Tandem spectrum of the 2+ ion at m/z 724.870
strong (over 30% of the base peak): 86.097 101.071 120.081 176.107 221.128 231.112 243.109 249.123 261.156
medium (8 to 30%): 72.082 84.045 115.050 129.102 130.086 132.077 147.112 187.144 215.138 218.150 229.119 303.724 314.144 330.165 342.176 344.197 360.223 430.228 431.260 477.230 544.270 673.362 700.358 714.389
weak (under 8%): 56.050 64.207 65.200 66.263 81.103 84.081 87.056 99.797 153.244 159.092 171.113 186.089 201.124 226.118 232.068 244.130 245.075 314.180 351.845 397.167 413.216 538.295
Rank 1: FTLDEGLNQAVNK
ID confidence: 99%
Chemical formula: C63H101N17O22
Calculated mass: 1447.7307 Da
Cleavages seen: 8 of 12
Protein's organism: Fructobacillus tropaeoli
Measured neutral mass: 1447.725 Da
Residues the ladder does not order: F1-T2, E5-L7, N8-Q9
Fragment assignments: Imm-L/I 86.10, a2 221.13, Imm-F 120.08, b2 249.12, y2 261.16, Imm-Q 101.07, b2-H2O 231.11, y1 147.11, y1-H2O 129.10, internal TL-CO 187.14, y4 431.26, y10 2+ 544.27, b3-H2O 344.20, internal LD 229.12, y3 360.22, y6 673.36, b4 477.23, y1-NH3 130.09, Imm-V 72.08, internal TLD 330.17, internal TL 215.14, internal NQA 314.14, Imm-E-H2O 84.05, internal LD-CO 201.12, Imm-K-NH3 84.08, internal GLNQ 413.22, internal DE 245.08, Imm-N 87.06, y2-NH3 244.13, internal GL 171.11
Further peaks fit a co-eluting peptide: GGQVLM[Oxidation]FGVGGPDAK/2 at m/z 724.86, with b2 115.05, y2 218.15, b3 243.11, b4 342.18, y4 430.23, y8 700.36

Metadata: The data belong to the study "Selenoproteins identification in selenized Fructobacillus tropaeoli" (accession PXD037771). The sample derives from Fructobacillus tropaeoli. Recorded for this sample: strain: CRL 2034; material: cell-free extract; medium: MRSf; time: 24 h growth; extract: size-exclusion chromatography selenium peak fraction, trypsin digest. Digested with trypsin. Fragmentation: HCD; instrument: Q Exactive HF.